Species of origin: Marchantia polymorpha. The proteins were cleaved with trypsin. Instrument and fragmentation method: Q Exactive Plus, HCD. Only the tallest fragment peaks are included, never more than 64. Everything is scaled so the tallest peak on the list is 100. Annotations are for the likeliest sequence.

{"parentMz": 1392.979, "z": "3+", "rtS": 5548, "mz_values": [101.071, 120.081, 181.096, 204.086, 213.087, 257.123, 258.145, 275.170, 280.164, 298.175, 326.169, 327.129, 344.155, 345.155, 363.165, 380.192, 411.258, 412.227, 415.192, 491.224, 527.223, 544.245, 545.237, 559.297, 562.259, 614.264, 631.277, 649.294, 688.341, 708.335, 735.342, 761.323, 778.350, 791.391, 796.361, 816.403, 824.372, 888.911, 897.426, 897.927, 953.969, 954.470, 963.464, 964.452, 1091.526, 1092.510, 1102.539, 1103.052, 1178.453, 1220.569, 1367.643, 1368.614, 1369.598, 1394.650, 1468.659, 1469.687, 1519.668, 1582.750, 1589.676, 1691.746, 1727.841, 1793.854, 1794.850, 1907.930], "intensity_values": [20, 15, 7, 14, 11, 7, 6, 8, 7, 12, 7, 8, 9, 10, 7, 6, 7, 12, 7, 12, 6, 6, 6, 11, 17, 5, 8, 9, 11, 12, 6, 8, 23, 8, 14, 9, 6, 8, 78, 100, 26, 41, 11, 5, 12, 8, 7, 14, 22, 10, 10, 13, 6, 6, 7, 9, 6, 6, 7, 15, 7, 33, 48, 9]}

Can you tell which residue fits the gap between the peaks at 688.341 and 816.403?
Gap of 128.062 observed, consistent with residue mass 128.059 for glutamine (Q).

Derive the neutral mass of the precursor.
Multiplying (m/z − 1.00728) by 3 gives a neutral mass of 4175.915 Da.

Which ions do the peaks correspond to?
y(14)++ M+1 897.927
y(14)++ 897.426
y(14)+ M+1 1794.850
y(15)++ M+1 954.470
y(14)+ 1793.854
y(15)++ 953.969
b(7)-H2O+ 778.350
immonium Q 101.071
b(5)+ 562.259
immonium F 120.081
b(7)+ 796.361
internal PTV 298.175
b(4)+ 491.224
y(8)+ 1091.526
y(3)+ 412.227
y(4)+ 559.297
y(7)+ 963.464
internal PD 213.087
y(5)+ 688.341
b(3)-H2O+ 345.155
y(10)+ 1367.643
y(9)+ 1220.569
b(6)+ 649.294
y(6)+ 816.403
internal SQQ 344.155
y(12)++ 791.391
internal PDN 327.129
y(14)-NH3++ 888.911
y(2)+ 275.170
b(6)-H2O+ 631.277
y(18)++ 1102.539
internal QQ 257.123
internal PTV-H2O 280.164
b(3)+ 363.165
internal IPD 326.169
internal SQQA 415.192
internal PTVI 411.258
b(5)-H2O+ 544.245
b(5)-NH3+ 545.237
y(2)-NH3+ 258.145

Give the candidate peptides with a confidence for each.
* FSQQASFPDNTYGVDSGGDPTVIPDLTFEQFQEFHQK - 99%

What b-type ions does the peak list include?
b3, b4, b5, b6 and b7.

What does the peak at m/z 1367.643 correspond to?
The identity of the m/z 1367.643 peak is y(10)+: the last 10 residues (FEQFQEFHQK), charge 1+.

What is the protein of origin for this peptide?
Peptidase M16C associated domain-containing protein (Mp_4g12970, A0AAF6B9C8), residues 284 to 320 (other genes whose proteins hold it: 1).